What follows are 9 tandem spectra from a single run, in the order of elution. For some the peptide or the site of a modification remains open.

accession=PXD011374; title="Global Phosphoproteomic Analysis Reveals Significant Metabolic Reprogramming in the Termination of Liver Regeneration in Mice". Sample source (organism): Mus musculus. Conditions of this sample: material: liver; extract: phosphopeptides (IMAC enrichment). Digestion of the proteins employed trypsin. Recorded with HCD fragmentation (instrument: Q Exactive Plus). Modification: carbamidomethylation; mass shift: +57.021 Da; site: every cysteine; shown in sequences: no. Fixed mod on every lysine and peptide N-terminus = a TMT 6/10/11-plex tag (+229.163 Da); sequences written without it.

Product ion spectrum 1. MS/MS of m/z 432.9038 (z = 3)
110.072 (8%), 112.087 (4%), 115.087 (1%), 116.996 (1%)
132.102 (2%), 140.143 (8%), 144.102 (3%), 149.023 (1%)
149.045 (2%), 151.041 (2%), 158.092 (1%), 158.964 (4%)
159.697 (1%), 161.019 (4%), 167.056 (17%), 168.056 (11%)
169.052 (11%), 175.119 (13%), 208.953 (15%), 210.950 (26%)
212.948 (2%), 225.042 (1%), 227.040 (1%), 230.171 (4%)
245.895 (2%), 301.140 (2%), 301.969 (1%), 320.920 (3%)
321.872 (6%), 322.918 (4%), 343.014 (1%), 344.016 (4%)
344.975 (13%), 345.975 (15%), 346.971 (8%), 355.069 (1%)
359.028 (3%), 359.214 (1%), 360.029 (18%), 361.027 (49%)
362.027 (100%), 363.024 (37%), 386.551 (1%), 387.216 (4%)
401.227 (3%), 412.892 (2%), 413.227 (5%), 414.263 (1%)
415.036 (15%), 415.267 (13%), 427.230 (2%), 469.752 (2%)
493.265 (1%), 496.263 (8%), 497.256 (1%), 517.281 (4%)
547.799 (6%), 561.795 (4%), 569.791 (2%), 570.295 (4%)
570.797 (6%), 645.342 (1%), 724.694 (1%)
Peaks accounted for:
- y1, 175.12
- y4, 496.26
- y8 2+, 469.75
- b1, 359.21
- b3, 517.28
- b4, 645.34
- b5 2+, 401.23
- b7 2+, 493.27
- b8 2+, 561.80
- y1-NH3, 158.09
- precursor-NH3 3+, 427.23
- H immonium, 110.07
- R-NH3 immonium, 112.09
- intact tag, 230.17
Leading candidate: ESAQRPSHR (0.90)
Modified residues: only the fixed ones; Protein match: Carboxylesterase 1D (Ces1d, Q8VCT4); Taxon: Mus musculus

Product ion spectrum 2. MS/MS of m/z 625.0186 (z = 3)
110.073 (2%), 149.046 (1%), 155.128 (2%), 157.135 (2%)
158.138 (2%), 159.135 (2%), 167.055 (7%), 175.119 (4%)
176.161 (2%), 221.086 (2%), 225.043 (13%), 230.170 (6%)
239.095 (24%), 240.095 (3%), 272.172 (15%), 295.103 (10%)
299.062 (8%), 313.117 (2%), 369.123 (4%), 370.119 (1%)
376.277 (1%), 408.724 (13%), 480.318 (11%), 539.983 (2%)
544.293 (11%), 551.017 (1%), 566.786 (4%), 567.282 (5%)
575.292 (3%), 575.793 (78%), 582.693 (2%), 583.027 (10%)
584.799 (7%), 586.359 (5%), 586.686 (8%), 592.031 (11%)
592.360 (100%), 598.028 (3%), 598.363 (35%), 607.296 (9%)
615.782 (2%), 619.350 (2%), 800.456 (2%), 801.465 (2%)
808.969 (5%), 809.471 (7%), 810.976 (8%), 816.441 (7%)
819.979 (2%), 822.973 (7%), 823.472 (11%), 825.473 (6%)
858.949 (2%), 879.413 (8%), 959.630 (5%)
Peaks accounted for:
- y1, 376.28
- y4, 959.63
- y4 2+, 480.32
- b5-H3PO4, 816.44
- b5-H3PO4 2+, 408.72
- precursor-H3PO4 3+, 592.36
- precursor-NH3 3+, 619.35
- H immonium, 110.07
- intact tag, 230.17
Leading candidate: SHRHS[Phospho]PEKK (0.75) / S[Phospho]HRHSPEKK (0.15)
Protein match: Corepressor interacting with RBPJ 1 (Cir1, Q9DA19); Taxon: Mus musculus

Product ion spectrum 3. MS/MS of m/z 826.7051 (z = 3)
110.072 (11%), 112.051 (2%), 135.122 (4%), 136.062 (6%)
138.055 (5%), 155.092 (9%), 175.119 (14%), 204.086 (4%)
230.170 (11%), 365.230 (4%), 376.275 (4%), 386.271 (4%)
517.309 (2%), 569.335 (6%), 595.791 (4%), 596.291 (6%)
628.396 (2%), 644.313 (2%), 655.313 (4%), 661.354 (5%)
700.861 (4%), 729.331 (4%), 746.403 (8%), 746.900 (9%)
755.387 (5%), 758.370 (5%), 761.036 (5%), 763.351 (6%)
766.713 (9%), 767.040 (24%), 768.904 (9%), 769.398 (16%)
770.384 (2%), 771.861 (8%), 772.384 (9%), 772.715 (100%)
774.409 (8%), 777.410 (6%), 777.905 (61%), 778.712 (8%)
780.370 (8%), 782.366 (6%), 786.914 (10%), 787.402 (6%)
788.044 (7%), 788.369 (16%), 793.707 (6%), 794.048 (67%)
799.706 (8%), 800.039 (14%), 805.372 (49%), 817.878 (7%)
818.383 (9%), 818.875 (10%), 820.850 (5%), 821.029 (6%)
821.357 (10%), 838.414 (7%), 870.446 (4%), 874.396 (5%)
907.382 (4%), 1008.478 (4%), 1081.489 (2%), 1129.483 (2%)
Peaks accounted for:
- y1, 175.12
- y5, 517.31
- y8, 838.41
- b1, 386.27
- b8 2+, 655.31
- b10 2+, 763.35
- b11 2+, 820.85
- y8-CH4SO, 774.41
- b3-H3PO4, 569.34
- b11-H3PO4 2+, 771.86
- precursor-H3PO4 3+, 794.05
- precursor-CH4SO 3+, 805.37
- precursor-NH3 3+, 821.03
- H immonium, 110.07
- intact tag, 230.17
- precursor-NH3 3+ iso1, 821.36
Leading candidate: RNS[Phospho]YRGHESEDSM[Oxidation]STLAGR (0.55) / RNSYRGHES[Phospho]EDSM[Oxidation]STLAGR (0.30) / RNSY[Phospho]RGHESEDSM[Oxidation]STLAGR (0.05)
Protein match: Neogenin (Neo1, P97798); Taxon: Mus musculus

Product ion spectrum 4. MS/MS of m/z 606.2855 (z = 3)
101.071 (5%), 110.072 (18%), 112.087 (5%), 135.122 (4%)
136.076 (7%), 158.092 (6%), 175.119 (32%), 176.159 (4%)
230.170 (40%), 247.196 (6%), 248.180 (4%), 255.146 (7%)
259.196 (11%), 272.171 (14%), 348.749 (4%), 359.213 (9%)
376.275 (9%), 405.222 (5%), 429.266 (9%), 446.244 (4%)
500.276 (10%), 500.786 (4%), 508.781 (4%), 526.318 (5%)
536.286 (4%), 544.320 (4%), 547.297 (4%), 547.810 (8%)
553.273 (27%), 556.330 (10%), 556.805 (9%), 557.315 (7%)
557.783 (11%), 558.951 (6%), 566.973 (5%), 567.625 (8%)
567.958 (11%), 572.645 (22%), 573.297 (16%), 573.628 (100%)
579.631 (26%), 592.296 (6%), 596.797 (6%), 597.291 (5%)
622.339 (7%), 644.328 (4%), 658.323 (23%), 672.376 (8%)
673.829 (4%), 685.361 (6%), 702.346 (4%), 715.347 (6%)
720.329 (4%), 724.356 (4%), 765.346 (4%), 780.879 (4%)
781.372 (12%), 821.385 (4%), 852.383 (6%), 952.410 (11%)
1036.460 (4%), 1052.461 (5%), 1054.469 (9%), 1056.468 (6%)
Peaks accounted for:
- y1, 175.12
- y2, 272.17
- y4, 536.29
- b4 2+, 500.28
- b5 2+, 557.78
- y1-NH3, 158.09
- y2-NH3, 255.15
- y6-H3PO4, 720.33
- b6-H3PO4 2+, 592.30
- b7-H3PO4 2+, 673.83
- b8-H3PO4 2+, 724.36
- precursor-H3PO4 3+, 573.63
- H immonium, 110.07
- R-NH3 immonium, 112.09
- Y immonium, 136.08
- intact tag, 230.17
Leading candidate: KHCDDS[Phospho]YTPR (0.98)
Modified residues: phosphorylation on S6; Protein match: Oxygen-dependent coproporphyrinogen-III oxidase, mitochondrial (Cpox, P36552); Taxon: Mus musculus
Likely co-fragmented peptide: ESPDYSQR, 2+, precursor 605.80. Ions: b2 446.24, y4 553.27, b4 658.32, b5 821.39, y7 852.38

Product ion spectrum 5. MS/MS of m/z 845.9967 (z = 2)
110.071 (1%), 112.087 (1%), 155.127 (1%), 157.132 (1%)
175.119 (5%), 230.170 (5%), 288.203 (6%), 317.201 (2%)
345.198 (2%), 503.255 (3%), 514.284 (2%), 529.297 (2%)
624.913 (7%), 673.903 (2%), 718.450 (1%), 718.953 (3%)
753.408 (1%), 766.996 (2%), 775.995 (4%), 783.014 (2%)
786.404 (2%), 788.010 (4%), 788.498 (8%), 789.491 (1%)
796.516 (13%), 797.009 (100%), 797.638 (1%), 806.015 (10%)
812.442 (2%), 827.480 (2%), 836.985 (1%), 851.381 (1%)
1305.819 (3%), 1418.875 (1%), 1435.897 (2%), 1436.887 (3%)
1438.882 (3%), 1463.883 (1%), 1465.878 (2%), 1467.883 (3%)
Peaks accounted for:
- y1, 175.12
- y2, 288.20
- y6 2+, 673.90
- b1, 345.20
- y6-H3PO4 2+, 624.91
- b5-H3PO4, 1305.82
- b6-H3PO4, 1418.88
- a1, 317.20
- precursor-H3PO4 2+, 797.01
- precursor-H2O 2+, 836.99
- R-NH3 immonium, 112.09
- intact tag, 230.17
Leading candidate: DKYKT[Phospho]LR (0.95)
Modified residues: phosphorylation on T5

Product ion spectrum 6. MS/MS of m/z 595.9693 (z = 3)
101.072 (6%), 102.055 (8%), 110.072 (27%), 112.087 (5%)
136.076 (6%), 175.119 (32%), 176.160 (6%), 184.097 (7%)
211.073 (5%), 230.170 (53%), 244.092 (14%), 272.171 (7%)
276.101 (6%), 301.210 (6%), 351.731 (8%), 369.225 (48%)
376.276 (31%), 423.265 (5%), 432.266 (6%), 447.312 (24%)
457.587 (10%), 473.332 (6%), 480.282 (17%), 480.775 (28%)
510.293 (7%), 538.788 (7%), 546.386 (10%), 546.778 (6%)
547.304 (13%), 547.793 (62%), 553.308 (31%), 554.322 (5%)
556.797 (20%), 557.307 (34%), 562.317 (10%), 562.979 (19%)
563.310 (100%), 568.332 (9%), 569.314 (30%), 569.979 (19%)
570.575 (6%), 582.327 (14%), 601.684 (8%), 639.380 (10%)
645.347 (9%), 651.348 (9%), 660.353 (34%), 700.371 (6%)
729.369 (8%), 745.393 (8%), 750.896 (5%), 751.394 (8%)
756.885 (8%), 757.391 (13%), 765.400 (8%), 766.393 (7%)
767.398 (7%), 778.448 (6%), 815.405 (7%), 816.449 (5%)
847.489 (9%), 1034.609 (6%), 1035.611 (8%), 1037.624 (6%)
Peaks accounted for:
- y1, 175.12
- y2, 272.17
- y3, 369.23
- b3 2+, 423.27
- b4 2+, 480.28
- b6 2+, 582.33
- y7-H3PO4, 729.37
- b8-H3PO4 2+, 660.35
- precursor-H3PO4 3+, 563.31
- E immonium, 102.06
- R-NH3 immonium, 112.09
- intact tag, 230.17
Leading candidate: EKENGFSS[Phospho]PPR (0.85) / EKENGFS[Phospho]SPPR (0.10)
Modified residues: phosphorylation on S8; Protein match: DNA topoisomerase 1 (Top1, Q04750); Taxon: Mus musculus

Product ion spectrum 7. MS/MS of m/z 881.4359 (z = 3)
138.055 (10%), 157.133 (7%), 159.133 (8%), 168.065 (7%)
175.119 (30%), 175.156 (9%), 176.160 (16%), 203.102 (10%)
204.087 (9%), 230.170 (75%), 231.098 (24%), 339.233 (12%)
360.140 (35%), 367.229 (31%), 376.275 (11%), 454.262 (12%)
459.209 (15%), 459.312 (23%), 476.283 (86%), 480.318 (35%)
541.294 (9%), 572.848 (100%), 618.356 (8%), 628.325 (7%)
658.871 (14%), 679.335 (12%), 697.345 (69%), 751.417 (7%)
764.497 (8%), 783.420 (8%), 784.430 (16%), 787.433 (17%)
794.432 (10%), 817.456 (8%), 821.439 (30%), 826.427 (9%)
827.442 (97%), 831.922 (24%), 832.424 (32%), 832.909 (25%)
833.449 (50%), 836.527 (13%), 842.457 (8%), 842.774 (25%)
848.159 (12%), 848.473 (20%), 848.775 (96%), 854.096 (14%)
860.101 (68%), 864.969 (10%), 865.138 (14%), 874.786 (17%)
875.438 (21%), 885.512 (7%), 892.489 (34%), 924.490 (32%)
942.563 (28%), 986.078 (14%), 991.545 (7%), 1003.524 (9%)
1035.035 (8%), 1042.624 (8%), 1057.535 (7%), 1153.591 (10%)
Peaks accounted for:
- y1, 175.12
- y4, 476.28
- y7, 787.43
- y8 2+, 572.85
- y13 2+, 826.43
- y15 2+, 924.49
- b1, 367.23
- b2, 454.26
- b3, 541.29
- b4, 628.33
- y13-CH4SO 2+, 794.43
- y15-CH4SO 2+, 892.49
- b5-H3PO4, 697.35
- a1, 339.23
- precursor-H3PO4 3+, 848.78
- precursor-CH4SO 3+, 860.10
- precursor-H2O 3+, 875.44
- intact tag, 230.17
Leading candidate: HSSSS[Phospho]PVSGTM[Oxidation]DKPVDLSTR (0.98)
Modified residues: phosphorylation on S5 and oxidation on M11; Protein match: E3 SUMO-protein ligase RanBP2 (Ranbp2, Q9ERU9); Taxon: Mus musculus

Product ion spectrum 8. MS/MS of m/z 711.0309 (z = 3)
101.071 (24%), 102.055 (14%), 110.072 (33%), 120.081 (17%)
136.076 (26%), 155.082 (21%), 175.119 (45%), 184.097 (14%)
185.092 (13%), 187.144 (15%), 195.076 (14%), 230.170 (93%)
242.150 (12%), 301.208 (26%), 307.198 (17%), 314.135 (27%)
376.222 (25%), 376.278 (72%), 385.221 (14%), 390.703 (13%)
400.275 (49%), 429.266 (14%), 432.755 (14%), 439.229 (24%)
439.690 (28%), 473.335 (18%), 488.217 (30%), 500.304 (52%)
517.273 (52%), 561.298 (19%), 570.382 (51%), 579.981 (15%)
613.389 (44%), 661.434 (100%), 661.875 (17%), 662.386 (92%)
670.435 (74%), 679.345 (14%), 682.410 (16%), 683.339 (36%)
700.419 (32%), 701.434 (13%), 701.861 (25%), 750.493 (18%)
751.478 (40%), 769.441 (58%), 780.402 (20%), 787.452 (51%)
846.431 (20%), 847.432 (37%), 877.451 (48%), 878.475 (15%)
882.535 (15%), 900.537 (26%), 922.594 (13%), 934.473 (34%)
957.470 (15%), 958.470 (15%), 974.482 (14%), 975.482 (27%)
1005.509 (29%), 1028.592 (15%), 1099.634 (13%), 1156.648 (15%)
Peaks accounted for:
- y1, 175.12
- y5, 517.27
- y8 2+, 439.69
- y9 2+, 488.22
- b2, 429.27
- b3, 500.30
- b4, 613.39
- b5, 700.42
- b6, 787.45
- b7, 900.54
- b8, 1028.59
- b9, 1099.63
- b10, 1156.65
- y7-H3PO4, 683.34
- y8-H3PO4, 780.40
- y8-H3PO4 2+, 390.70
- y9-H3PO4, 877.45
- y9-H3PO4 2+, 439.23
- y10-H3PO4, 934.47
- y11-H3PO4, 1005.51
- b5-H2O, 682.41
- b6-H2O, 769.44
- Q immonium, 101.07
- intact tag, 230.17
Leading candidate: QAALSSLQAGPPPS[Phospho]PSTGR (0.95)
Modified residues: phosphorylation on S14

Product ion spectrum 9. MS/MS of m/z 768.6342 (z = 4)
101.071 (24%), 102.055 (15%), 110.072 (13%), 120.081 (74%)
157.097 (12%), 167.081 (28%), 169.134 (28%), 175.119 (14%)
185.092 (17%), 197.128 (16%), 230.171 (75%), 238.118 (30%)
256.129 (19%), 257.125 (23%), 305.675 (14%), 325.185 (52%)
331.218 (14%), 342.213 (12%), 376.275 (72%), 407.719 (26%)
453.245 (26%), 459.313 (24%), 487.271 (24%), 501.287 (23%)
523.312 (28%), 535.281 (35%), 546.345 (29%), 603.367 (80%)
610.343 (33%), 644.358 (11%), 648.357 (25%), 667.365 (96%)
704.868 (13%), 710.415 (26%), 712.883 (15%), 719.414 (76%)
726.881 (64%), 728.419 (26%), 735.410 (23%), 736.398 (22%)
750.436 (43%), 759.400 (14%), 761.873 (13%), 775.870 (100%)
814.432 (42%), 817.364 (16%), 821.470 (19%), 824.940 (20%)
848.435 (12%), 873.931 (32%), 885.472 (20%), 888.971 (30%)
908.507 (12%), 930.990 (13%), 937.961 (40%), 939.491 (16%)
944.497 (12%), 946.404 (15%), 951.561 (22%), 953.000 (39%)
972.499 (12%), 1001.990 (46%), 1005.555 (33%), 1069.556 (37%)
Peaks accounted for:
- y1, 376.28
- y2, 523.31
- y3, 610.34
- y3 2+, 305.68
- y4, 667.37
- y5, 814.43
- y5 2+, 407.72
- y6, 885.47
- y7, 972.50
- y8, 1069.56
- y8 2+, 535.28
- b1, 331.22
- b5, 817.36
- b6, 946.40
- b9 2+, 775.87
- b11 2+, 873.93
- b12 2+, 937.96
- b13 2+, 1001.99
- y2-CH4SO, 459.31
- y3-CH4SO, 546.35
- y4-CH4SO, 603.37
- y5-CH4SO, 750.44
- y6-CH4SO, 821.47
- y7-CH4SO, 908.51
- y8-CH4SO, 1005.56
- b3-H3PO4, 501.29
- b4-H3PO4, 648.36
- b6-H3PO4, 848.44
- b9-H3PO4 2+, 726.88
- b11-H3PO4 2+, 824.94
- b12-H3PO4 2+, 888.97
- b13-H3PO4 2+, 953.00
- internal PS-CO, 157.10
- internal PS-H2O, 167.08
- internal PV-CO, 169.13
- internal PS, 185.09
- internal PV, 197.13
- internal PSA-H2O, 238.12
- internal PSA, 256.13
- internal QQ, 257.13
- internal PVQ, 325.19
- internal PVQQ, 453.25
- Q immonium, 101.07
- E immonium, 102.06
- F immonium, 120.08
- intact tag, 230.17
Leading candidate: TTS[Phospho]FAESCKPVQQPSAFGSM[Oxidation]K (0.65) / TT[Phospho]SFAESCKPVQQPSAFGSM[Oxidation]K (0.30)
Protein match: Glycogen synthase kinase-3 beta (Gsk3b, Q9WV60); Taxon: Mus musculus